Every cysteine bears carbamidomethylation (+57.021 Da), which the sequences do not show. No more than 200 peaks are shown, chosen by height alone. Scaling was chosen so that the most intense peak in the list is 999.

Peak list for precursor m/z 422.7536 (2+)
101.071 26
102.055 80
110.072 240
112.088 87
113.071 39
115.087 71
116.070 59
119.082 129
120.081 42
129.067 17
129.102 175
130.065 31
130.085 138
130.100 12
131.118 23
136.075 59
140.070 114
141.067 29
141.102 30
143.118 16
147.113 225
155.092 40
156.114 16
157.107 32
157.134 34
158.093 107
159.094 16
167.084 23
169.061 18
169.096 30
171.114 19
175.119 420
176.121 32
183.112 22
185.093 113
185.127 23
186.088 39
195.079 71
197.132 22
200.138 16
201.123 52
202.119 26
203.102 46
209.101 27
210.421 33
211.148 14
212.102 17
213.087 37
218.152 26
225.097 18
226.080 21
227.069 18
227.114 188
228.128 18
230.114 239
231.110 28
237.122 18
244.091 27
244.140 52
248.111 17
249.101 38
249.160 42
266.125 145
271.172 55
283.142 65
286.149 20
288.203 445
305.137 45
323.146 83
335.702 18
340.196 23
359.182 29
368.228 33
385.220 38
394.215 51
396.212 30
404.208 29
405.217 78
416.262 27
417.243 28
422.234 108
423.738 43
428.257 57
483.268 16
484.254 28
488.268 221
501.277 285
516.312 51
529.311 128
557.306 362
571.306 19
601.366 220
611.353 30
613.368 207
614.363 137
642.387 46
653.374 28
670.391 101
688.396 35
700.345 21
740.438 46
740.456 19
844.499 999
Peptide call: SRLAELR, probability 60% / another sequence or form, probability 40%
Labelled peaks: 844.499 -> parent, 288.203 -> y2, 175.119 -> y1, 557.306 -> b5, 601.366 -> y5, 227.114 -> b2-NH3, 529.311 -> a5, 158.093 -> y1-NH3, 670.391 -> b6, 112.088 -> imm. R-NH3, 102.055 -> imm. E, 428.257 -> b4, 271.172 -> y2-NH3, 244.140 -> b2, 740.438 -> y6-NH3, 176.121 -> y1 isotope, 157.107 -> y1-H2O, 653.374 -> b6-NH3, 417.243 -> y3, 340.196 -> b3-NH3, 335.702 -> b6++

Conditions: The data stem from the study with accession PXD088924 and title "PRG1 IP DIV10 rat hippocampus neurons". Organism of origin: Rattus norvegicus. Recorded for this sample: material: primary hippocampal neurons, immunoprecipitate; time: 10 days in vitro. The digesting enzyme was trypsin. These spectra were measured on Q Exactive HF-X. Charge deconvolution was applied to those fragments whose charge was readable.